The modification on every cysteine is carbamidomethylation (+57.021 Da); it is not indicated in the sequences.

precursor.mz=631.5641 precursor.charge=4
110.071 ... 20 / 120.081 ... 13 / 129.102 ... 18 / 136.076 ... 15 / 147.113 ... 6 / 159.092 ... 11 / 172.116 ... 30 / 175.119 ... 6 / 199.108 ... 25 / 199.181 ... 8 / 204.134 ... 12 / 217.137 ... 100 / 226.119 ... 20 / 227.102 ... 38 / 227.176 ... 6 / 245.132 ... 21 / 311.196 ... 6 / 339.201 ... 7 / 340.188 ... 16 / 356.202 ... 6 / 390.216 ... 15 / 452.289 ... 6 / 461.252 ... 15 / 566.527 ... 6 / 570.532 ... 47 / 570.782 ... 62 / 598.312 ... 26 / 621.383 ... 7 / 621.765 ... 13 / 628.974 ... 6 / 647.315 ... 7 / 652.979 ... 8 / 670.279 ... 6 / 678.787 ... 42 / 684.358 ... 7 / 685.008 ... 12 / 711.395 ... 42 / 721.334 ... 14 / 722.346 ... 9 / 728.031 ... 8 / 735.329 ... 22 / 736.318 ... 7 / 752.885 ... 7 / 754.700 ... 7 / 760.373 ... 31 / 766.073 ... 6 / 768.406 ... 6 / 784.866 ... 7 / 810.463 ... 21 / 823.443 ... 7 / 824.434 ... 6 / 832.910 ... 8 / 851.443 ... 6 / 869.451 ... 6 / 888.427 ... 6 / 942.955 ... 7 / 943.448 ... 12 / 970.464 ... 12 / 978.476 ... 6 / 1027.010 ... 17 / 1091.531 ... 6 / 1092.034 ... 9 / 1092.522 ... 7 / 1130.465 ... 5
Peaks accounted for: 147.11 (y1); 204.13 (y2); 390.22 (y3); 461.25 (y4); 598.31 (y5); 711.40 (y6); 356.20 (y6^2); 810.46 (y7); 684.36 (y13^2); 752.89 (y14^2); 832.91 (y15^2); 970.46 (y17^2); 647.32 (y17^3); 1027.01 (y18^2); 685.01 (y18^3); 1091.53 (y19^2); 728.03 (y19^3); 760.37 (y20^3); 570.53 (y20^4); 245.13 (b2); 129.10 (y1-18); 888.43 (y16-17^2); 217.14 (a2); 199.11 (int. PE-28); 227.10 (int. PE); 340.19 (int. LPE); 110.07 (imm. H); 120.08 (imm. F); 159.09 (imm. W); 570.78 (y20^4 13C); 1092.03 (y19^2 13C)
Matches:
* MLPELFQCHGSADNLVLHAWGK (very strong)
PTMs: only the fixed ones
Calculated monoisotopic mass: 2522.2199 Da
Precursor error: +2.9 ppm
Explained intensity: 66%
Source protein: Lysophospholipase-like protein 1 (Lyplal1, Q3UFF7)
Residues: 168-189
Precursor neutral mass: 2522.227 Da
Residues whose order the peaks leave open: M1-L2, F6-Q7, G10-L15

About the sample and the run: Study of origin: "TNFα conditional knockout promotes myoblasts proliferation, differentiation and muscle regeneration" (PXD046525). The origin of the sample is Mus musculus. Sample conditions: material: primary myoblasts; genotype: floxed control (Tnf flox); time: 2 days differentiation; extract: cytoplasmic protein fraction. The digest was prepared with trypsin. Which instrument and fragmentation? Orbitrap Exploris 480 and HCD.